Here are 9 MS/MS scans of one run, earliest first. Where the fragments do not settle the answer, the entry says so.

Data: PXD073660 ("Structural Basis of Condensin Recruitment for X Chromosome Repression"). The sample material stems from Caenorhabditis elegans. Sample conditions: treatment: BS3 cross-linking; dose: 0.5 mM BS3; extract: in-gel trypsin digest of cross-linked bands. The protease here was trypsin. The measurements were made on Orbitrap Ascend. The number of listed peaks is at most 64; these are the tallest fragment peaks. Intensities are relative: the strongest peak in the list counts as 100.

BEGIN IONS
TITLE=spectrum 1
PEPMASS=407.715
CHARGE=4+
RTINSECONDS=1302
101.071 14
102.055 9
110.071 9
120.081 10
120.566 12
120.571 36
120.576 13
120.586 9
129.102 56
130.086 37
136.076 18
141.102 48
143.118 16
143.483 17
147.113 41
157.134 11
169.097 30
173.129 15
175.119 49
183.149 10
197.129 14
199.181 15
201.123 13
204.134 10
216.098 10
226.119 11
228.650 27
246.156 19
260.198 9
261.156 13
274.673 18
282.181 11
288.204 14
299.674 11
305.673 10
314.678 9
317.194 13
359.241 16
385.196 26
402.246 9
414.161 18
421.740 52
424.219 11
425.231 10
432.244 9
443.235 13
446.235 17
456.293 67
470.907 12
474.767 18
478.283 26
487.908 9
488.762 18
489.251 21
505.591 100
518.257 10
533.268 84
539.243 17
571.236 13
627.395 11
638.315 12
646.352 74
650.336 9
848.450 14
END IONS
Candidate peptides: {"LSQEH(+57.02)KPLVDYNK": "very weak, 30%", "LSQEHK(+57.02)PLVDYNK": "very weak, 30%", "LSQE(+57.02)HKPLVDYNK": "very weak, 10%"}
Explained peaks (first sequence): 147.113 = y1 | 261.156 = y2 | 424.219 = y3 | 539.243 = y4 | 638.315 = y5 | 848.450 = y7 | 650.336 = y10^2 | 505.591 = y12^3 | 201.123 = b2 | 129.102 = y1-18 | 130.086 = y1-17 | 173.129 = a2 | 101.071 = Imm-Q | 102.055 = Imm-E | 110.071 = Imm-H | 136.076 = Imm-Y

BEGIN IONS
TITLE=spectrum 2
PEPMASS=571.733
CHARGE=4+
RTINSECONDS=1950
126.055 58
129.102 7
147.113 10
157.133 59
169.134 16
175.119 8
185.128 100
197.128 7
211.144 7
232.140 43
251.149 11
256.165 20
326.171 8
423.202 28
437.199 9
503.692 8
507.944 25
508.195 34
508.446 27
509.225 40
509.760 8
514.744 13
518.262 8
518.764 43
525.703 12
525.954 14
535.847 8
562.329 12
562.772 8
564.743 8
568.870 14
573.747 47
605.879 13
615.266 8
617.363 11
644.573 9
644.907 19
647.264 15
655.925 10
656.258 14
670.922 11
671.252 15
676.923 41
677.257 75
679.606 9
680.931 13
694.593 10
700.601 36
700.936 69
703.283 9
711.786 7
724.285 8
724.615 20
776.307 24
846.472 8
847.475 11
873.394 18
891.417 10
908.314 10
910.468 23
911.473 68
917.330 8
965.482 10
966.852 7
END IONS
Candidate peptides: {"LAAPVEVEEM(+15.99)EGDNNRNDGR, carrying an iron(III) ion in place of three protons (+52.911 Da) at an undetermined site": "strong, 90%"}
Protein: Condensin complex subunit dpy-26 (dpy-26, G5EGE9)
Explained peaks: 175.119 = y1 | 232.140 = y2 | 423.202 = y7^2 | 509.225 = y9^2 | 573.747 = y10^2 | 647.264 = y11^2 | 711.786 = y12^2 | 776.307 = y13^2 | 644.573 = y16^3 | 676.923 = y17^3 | 507.944 = y17^4 | 700.601 = y18^3 | 525.703 = y18^4 | 724.285 = y19^3 | 185.128 = b2 | 256.165 = b3 | 564.743 = y10-18^2 | 615.266 = y11-64^2 | 908.314 = y15-17^2 | 157.133 = a2 | 508.195 = y17^4 M+1 | 508.446 = y17^4 M+2 | 525.954 = y18^4 M+1 | 644.907 = y16^3 M+1 | 677.257 = y17^3 M+1 | 700.936 = y18^3 M+1 | 724.615 = y19^3 M+1

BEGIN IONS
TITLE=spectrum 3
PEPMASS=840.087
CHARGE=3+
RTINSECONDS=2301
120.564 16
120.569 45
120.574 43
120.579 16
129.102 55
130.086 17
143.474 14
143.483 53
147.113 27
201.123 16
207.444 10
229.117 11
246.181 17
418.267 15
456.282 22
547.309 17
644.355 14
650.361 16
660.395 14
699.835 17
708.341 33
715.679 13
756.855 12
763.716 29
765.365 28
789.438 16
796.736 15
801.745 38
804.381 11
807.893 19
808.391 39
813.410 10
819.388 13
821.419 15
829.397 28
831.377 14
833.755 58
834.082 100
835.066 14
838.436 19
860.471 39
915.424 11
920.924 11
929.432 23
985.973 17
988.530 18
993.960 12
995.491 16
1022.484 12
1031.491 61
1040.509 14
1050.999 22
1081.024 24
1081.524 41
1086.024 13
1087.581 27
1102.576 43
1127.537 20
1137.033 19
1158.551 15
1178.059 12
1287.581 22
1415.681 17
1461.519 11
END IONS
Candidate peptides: {"DLKVHSEEYEK(+58.01)NQAEIEATVK": "very weak, 35%"}
Explained peaks: 147.113 = y1 | 246.181 = y2 | 418.267 = y4 | 547.309 = y5 | 660.395 = y6 | 789.438 = y7 | 860.471 = y8 | 988.530 = y9 | 1102.576 = y10 | 1081.524 = y18^2 | 801.745 = y20^3 | 229.117 = b2 | 456.282 = b4 | 1050.999 = b17^2 | 1137.033 = b19^2 | 129.102 = y1-18 | 130.086 = y1-17 | 699.835 = b11-18^2 | 756.855 = b12-18^2 | 920.924 = b15-18^2 | 1178.059 = b20-17^2 | 201.123 = a2 | 834.082 = parent-18^3

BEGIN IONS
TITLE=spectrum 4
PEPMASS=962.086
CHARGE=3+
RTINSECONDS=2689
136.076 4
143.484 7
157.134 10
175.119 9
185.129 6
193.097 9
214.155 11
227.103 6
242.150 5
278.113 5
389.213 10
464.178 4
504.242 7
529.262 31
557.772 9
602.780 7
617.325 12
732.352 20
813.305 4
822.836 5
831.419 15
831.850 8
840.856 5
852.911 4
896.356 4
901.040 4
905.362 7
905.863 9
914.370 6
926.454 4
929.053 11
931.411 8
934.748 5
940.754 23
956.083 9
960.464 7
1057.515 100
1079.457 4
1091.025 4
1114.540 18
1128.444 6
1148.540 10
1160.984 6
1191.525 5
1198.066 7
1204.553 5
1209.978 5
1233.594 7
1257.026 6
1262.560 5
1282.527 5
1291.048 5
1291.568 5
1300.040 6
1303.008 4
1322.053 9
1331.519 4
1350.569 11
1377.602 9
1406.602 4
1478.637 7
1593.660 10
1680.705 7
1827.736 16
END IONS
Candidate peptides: {"ALTSDDD(+57.02)RPYADTDSM(+15.99)PEVDLDVDR": "very weak, 25%", "ALTSD(+57.02)DDRPYADTDSM(+15.99)PEVDLDVDR": "very weak, 25%", "ALTSDD(+57.02)DRPYADTDSM(+15.99)PEVDLDVDR": "very weak, 25%"}
Explained peaks (first sequence): 175.119 = y1 | 389.213 = y3 | 504.242 = y4 | 617.325 = y5 | 732.352 = y6 | 831.419 = y7 | 960.464 = y8 | 1057.515 = y9 | 529.262 = y9^2 | 1204.553 = y10 | 602.780 = y10^2 | 1406.602 = y12 | 1300.040 = y22^2 | 1350.569 = y23^2 | 185.129 = b2 | 931.411 = b8 | 1191.525 = b10 | 1262.560 = b11 | 1377.602 = b12 | 1478.637 = b13 | 1593.660 = b14 | 1680.705 = b15 | 840.856 = b15^2 | 1827.736 = b16 | 914.370 = b16^2 | 831.850 = b15-18^2 | 905.362 = b16-18^2 | 905.863 = b16-17^2 | 157.134 = a2 | 940.754 = parent-64^3 | 956.083 = parent-18^3 | 227.103 = internal-PE | 136.076 = Imm-Y

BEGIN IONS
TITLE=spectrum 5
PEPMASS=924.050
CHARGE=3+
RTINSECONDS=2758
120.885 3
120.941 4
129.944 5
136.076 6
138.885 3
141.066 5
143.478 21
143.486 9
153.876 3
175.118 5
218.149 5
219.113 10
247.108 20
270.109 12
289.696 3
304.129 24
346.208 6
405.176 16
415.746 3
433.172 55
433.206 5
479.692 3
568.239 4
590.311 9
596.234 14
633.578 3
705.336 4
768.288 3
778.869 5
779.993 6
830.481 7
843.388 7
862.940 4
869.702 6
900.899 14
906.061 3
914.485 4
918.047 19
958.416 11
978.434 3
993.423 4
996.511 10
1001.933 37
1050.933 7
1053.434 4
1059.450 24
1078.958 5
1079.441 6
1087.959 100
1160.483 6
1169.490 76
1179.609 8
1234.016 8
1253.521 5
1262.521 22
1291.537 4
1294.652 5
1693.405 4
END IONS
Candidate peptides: {"(+26.02)-YGGEYGDSDDEFDDSFDRQSIQAK": "strong, 90%"}
Bond coverage: 15 of 23
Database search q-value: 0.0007
Protein: Condensin complex subunit dpy-26 (dpy-26, G5EGE9)
Explained peaks: 218.149 = y2 | 346.208 = y3 | 830.481 = y7 | 415.746 = y7^2 | 1179.609 = y10 | 590.311 = y10^2 | 705.336 = y12^2 | 778.869 = y13^2 | 843.388 = y14^2 | 900.899 = y15^2 | 958.416 = y16^2 | 1001.933 = y17^2 | 1059.450 = y18^2 | 1087.959 = y19^2 | 1169.490 = y20^2 | 1234.016 = y21^2 | 1262.521 = y22^2 | 247.108 = b2 | 304.129 = b3 | 433.172 = b4 | 596.234 = b5 | 768.288 = b7 | 993.423 = y17-17^2 | 1050.933 = y18-17^2 | 1078.958 = y19-18^2 | 1079.441 = y19-17^2 | 1160.483 = y20-18^2 | 1253.521 = y22-18^2 | 219.113 = a2 | 405.176 = a4 | 568.239 = a5 | 918.047 = parent-18^3 | 136.076 = Imm-Y

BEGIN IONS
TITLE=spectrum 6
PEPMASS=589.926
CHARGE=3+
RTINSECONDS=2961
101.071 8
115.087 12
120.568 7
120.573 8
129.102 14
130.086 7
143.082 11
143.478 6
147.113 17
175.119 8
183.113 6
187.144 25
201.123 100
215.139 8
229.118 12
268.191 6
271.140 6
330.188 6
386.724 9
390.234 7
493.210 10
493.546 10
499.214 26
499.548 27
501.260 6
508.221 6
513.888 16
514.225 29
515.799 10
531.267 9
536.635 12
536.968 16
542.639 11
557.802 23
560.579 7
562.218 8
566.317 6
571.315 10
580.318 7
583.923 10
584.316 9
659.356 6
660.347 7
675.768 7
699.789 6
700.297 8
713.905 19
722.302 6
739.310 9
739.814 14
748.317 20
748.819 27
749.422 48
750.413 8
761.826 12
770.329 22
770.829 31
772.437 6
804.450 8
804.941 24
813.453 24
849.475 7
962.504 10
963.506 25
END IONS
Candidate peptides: {"DIPDDEIEREITAAK with an iron(III) ion in place of three protons (+52.911 Da) (unlocalised)": "weak, 40%"}
Explained peaks: 147.113 = y1 | 390.234 = y4 | 515.799 = y9^2 | 580.318 = y10^2 | 770.329 = y13^2 | 513.888 = y13^3 | 229.118 = b2 | 129.102 = y1-18 | 130.086 = y1-17 | 571.315 = y10-18^2 | 201.123 = a2 | 583.923 = parent-18^3 | 514.225 = y13^3 M+1 | 770.829 = y13^2 M+1

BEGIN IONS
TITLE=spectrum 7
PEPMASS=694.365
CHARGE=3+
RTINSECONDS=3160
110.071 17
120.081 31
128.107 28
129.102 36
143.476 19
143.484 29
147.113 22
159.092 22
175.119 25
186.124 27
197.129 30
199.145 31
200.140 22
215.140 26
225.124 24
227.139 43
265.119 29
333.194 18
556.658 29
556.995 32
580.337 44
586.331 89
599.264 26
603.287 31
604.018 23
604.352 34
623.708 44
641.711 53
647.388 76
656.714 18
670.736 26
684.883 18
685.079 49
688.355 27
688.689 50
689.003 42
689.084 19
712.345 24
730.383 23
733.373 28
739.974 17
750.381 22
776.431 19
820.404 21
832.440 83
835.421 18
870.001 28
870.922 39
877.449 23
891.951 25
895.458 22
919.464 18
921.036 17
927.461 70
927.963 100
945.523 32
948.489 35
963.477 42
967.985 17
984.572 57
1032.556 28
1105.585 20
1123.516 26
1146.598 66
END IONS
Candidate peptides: {"K(+57.02)LEVFNTSDTLESKVWK": "very weak, 35%"}
Explained peaks: 147.113 = y1 | 333.194 = y2 | 647.388 = y5 | 776.431 = y6 | 1105.585 = y9 | 891.951 = y15^2 | 948.489 = y16^2 | 129.102 = y1-18 | 688.689 = parent-17^3 | 120.081 = Imm-F | 159.092 = Imm-W

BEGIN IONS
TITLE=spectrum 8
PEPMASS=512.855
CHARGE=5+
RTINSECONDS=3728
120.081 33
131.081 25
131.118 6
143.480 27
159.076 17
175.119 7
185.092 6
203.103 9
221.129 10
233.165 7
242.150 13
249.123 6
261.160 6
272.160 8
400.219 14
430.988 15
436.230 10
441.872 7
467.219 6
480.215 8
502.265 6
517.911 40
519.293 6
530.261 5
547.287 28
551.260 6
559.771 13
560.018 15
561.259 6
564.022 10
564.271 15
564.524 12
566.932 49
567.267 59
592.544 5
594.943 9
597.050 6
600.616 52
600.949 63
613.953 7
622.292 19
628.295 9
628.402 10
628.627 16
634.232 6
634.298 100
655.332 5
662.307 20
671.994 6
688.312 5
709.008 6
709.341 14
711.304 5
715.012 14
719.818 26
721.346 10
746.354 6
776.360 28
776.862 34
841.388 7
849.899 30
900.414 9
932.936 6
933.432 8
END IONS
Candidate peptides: {"SAIQFLTTFLDNNRH(+57.02)GHDFNR": "weak, 60%", "SAIQFLTTFLDNNRHGH(+57.02)DFNR": "very weak, 10%"}
Explained peaks (first sequence): 175.119 = y1 | 436.230 = y3 | 551.260 = y4 | 688.312 = y5 | 662.307 = y10^2 | 441.872 = y10^3 | 719.818 = y11^2 | 480.215 = y11^3 | 776.360 = y12^2 | 517.911 = y12^3 | 849.899 = y13^2 | 566.932 = y13^3 | 900.414 = y14^2 | 600.616 = y14^3 | 634.298 = y15^3 | 671.994 = y16^3 | 159.076 = b2 | 272.160 = b3 | 400.219 = b4 | 547.287 = b5 | 709.008 = b18^3 | 711.304 = y11-17^2 | 841.388 = y13-17^2 | 530.261 = b5-17 | 131.081 = a2 | 519.293 = a5 | 185.092 = internal-TT-18 | 203.103 = internal-TT | 221.129 = internal-TF-28 | 233.165 = internal-FL-28 | 242.150 = internal-IQ | 249.123 = internal-TF | 261.160 = internal-FL | 120.081 = Imm-F | 567.267 = y13^3 M+1 | 600.949 = y14^3 M+1 | 709.341 = b18^3 M+1 | 776.862 = y12^2 M+1

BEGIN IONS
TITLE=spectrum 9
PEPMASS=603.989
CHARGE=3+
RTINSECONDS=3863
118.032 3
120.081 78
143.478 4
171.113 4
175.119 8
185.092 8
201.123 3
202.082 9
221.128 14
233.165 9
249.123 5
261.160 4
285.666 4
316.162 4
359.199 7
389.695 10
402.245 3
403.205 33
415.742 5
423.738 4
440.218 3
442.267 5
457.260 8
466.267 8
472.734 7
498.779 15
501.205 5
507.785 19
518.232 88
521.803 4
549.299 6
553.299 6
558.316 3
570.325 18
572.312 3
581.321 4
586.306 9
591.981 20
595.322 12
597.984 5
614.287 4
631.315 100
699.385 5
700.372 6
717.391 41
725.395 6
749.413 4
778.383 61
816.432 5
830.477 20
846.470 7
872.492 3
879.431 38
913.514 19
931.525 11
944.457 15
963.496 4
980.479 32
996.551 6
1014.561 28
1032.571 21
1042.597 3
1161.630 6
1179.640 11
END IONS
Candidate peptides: {"(+42.01)-KSAIQFLTTFLDNNR": "moderate, 70%"}
Explained peaks: 175.119 = y1 | 403.205 = y3 | 518.232 = y4 | 631.315 = y5 | 316.162 = y5^2 | 778.383 = y6 | 389.695 = y6^2 | 879.431 = y7 | 440.218 = y7^2 | 980.479 = y8 | 171.113 = b1 | 442.267 = b4 | 570.325 = b5 | 285.666 = b5^2 | 717.391 = b6 | 359.199 = b6^2 | 830.477 = b7 | 415.742 = b7^2 | 931.525 = b8 | 466.267 = b8^2 | 1032.571 = b9 | 1179.640 = b10 | 501.205 = y4-17 | 614.287 = y5-17 | 553.299 = b5-17 | 699.385 = b6-18 | 700.372 = b6-17 | 913.514 = b8-18 | 457.260 = b8-18^2 | 1014.561 = b9-18 | 507.785 = b9-18^2 | 1161.630 = b10-18 | 581.321 = b10-18^2 | 597.984 = parent-18^3 | 221.128 = internal-TF-28 | 233.165 = internal-FL-28 | 249.123 = internal-TF | 261.160 = internal-FL | 120.081 = Imm-F